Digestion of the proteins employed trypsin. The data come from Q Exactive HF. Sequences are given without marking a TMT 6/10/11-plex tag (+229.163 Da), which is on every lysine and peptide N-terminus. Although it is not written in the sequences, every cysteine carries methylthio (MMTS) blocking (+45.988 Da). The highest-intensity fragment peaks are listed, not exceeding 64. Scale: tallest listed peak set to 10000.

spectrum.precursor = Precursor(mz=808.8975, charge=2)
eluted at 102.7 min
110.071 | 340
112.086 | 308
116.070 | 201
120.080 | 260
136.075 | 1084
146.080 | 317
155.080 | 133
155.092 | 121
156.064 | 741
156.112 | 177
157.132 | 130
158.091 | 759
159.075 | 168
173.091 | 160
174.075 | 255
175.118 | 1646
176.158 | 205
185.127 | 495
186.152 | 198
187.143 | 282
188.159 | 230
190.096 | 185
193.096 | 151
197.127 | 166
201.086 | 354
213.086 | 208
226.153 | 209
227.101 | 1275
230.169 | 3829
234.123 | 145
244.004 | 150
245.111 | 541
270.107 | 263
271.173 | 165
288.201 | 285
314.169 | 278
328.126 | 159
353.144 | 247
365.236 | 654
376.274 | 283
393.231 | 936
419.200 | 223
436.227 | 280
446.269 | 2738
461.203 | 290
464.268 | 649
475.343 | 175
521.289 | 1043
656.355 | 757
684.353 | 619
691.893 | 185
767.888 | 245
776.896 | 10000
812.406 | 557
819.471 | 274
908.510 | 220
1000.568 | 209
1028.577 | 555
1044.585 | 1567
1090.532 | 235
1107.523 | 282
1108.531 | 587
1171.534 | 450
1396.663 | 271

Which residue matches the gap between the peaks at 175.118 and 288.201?
Between the peaks lies a gap of 113.083, matching leucine or isoleucine (L/I), for which the residue mass is 113.084.

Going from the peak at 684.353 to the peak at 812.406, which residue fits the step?
A gap of 128.053 fits glutamine (Q), residue mass 128.059.

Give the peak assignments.
y1 175.118; y2 288.201; y4 446.269; b1 393.231; b2 464.268; b3 521.289; b4 684.353; b5 812.406; y1-NH3 158.091; y2-NH3 271.173; b8-CH4SO 1107.523; a1 365.236; a4 656.355; precursor-CH4SO++ 776.896; int PDG 270.107; R-NH3 immonium 112.086; Y immonium 136.075; whole tag 230.169

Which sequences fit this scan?
YAGYQM[Oxidation]PDGTIR
Posterior probability: 0.99

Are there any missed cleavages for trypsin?
No, none.